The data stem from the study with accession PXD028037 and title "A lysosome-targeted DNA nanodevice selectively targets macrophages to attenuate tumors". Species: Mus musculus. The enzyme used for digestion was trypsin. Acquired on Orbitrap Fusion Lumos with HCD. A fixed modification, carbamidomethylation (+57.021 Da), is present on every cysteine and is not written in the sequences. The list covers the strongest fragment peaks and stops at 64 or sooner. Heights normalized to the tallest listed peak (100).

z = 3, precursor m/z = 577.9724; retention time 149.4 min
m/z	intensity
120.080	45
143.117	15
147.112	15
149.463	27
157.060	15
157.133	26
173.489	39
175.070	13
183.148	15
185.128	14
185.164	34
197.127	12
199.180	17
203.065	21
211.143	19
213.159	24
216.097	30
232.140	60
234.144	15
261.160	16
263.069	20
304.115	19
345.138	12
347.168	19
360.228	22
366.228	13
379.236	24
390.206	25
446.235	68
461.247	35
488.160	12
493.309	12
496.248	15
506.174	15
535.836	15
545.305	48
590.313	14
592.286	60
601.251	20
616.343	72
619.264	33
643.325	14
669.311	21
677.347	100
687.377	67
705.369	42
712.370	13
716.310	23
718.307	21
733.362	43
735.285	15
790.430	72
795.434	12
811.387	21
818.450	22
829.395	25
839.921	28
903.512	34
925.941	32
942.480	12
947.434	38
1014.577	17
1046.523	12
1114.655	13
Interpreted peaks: 147.112 y(1)+, 234.144 y(2)+, 590.313 y(5)+, 677.347 y(6)+, 790.430 y(7)+, 903.512 y(8)+, 203.065 b(2)+, 304.115 b(3)+, 506.174 b(5)+, 619.264 b(6)+, 716.310 b(7)+, 829.395 b(8)+, 942.480 b(9)+, 488.160 b(5)-H2O+, 601.251 b(6)-H2O+, 811.387 b(8)-H2O+, 175.070 a(2)+
Top candidate: SDTSDIPLLLSQVESK
Match confidence: firm, 99%
Mods: none; Chemical formula: C74H126N18O29; Calculated mass: 1730.8938 Da; Precursor error: +0.9 ppm; Explained intensity: 27%; Backbone bonds with an ion: 11 of 15; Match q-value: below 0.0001; From protein: Protein FAM98B (Fam98b, Q80VD1); Residues the ladder does not order: S1-D2, S4-D5, Q12-E14